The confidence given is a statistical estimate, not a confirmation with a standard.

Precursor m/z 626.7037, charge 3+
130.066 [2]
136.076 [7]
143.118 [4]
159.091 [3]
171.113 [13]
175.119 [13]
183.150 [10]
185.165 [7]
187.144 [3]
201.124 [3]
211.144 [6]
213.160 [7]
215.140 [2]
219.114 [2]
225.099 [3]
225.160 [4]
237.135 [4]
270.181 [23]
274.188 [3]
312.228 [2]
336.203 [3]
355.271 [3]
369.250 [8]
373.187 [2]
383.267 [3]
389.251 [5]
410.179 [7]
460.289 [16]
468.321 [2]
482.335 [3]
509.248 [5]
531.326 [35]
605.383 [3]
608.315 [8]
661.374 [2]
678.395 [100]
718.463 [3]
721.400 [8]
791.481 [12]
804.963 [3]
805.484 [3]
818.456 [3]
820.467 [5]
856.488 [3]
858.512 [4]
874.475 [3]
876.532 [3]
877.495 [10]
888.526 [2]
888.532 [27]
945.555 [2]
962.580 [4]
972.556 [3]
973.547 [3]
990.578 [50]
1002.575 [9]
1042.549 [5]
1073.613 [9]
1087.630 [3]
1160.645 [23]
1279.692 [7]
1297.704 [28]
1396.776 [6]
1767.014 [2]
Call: IGVIVVHSANPLFAATIR
Chance of being right: 99%
Elemental formula: C87H144N24O22
Explained intensity: 84%
Bond coverage: 15 of 17
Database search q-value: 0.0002
From protein: Thermophilic serine proteinase (SRIMR7_31970, A0ABY3Z8Z8)
Protein positions: 85-102
Taxon: Streptomyces rimosus
What each peak is: 143.118 a2, 171.113 b2, 175.119 y1, 183.150 int(PL-CO), 185.165 int(VI-CO), 187.144 int(TI-CO), 211.144 int(PL), 213.160 int(VI), 215.140 int(TI), 219.114 int(FA), 225.099 int(HS), 237.135 int(VH), 270.181 b3, 312.228 int(VIV), 336.203 int(VVH), 355.271 a4, 369.250 int(GVIV), 383.267 b4, 389.251 y3, 410.179 int(HSAN), 460.289 y4, 482.335 b5, 531.326 y5, 661.374 y6-NH3, 678.395 y6, 718.463 b7, 791.481 y7, 804.963 y15++, 876.532 b9, 888.532 y8, 962.580 a10, 972.556 b10-H2O, 973.547 b10-NH3, 990.578 b10, 1002.575 y9, 1073.613 y10, 1087.630 b11, 1160.645 y11, 1279.692 y12-H2O, 1297.704 y12, 1396.776 y13

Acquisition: The sample is from Streptomyces rimosus subsp. rimosus. The sample: material: cells. Digestion protease: trypsin. The instrument was Q Exactive HF. Processing: isotope clusters collapsed and converted to charge 1; other peaks left as measured.